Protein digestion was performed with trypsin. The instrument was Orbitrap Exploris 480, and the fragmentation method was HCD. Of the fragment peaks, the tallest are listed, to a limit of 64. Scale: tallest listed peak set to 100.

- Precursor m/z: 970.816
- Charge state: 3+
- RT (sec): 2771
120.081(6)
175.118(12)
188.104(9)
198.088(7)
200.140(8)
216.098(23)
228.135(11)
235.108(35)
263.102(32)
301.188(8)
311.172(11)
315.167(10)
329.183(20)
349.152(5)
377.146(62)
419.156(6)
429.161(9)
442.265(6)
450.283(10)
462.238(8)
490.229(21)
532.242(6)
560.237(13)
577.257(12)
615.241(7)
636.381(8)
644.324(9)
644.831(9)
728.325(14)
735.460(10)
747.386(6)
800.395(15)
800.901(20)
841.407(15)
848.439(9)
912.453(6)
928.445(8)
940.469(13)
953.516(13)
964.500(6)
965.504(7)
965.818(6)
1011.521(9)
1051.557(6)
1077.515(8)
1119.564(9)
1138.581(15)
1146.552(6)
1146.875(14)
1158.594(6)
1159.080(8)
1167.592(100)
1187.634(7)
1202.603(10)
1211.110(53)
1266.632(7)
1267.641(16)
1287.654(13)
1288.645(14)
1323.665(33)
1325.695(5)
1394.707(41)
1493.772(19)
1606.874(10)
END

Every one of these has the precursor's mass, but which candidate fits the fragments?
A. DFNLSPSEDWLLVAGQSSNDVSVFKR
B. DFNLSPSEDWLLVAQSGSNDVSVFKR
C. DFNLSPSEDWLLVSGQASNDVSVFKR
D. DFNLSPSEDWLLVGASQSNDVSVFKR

A, namely DFNLSPSEDWLLVAGQSSNDVSVFKR.

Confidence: firm, 99%
Identified fragments: 1167.592 [y21^2] | 377.146 [b3] | 1211.110 [y22^2] | 1394.707 [y13] | 235.108 [a2] | 1323.665 [y12] | 263.102 [b2] | 216.098 [int. QS] | 490.229 [b4] | 1493.772 [y14] | 1267.641 [y23^2] | 1138.581 [y10] | 728.325 [int. PSEDWL] | 560.237 [b5-NH3] | 953.516 [y17^2] | 175.118 [y1] | 577.257 [b5] | 228.135 [int. NL] | 735.460 [y6] | 1606.874 [y15] | 315.167 [int. NLS] | 450.283 [y3] | 1202.603 [y22-NH3^2] | 429.161 [int. PSED] | 188.104 [int. QS-CO] | 1159.080 [y21-NH3^2] | 636.381 [y5] | 200.140 [int. NL-CO] | 462.238 [a4] | 1266.632 [y11] | 615.241 [int. PSEDW] | 198.088 [int. QS-H2O] | 1051.557 [y9] | 120.081 [imm F] | 747.386 [y14^2] | 1158.594 [y21-H2O^2] | 349.152 [a3]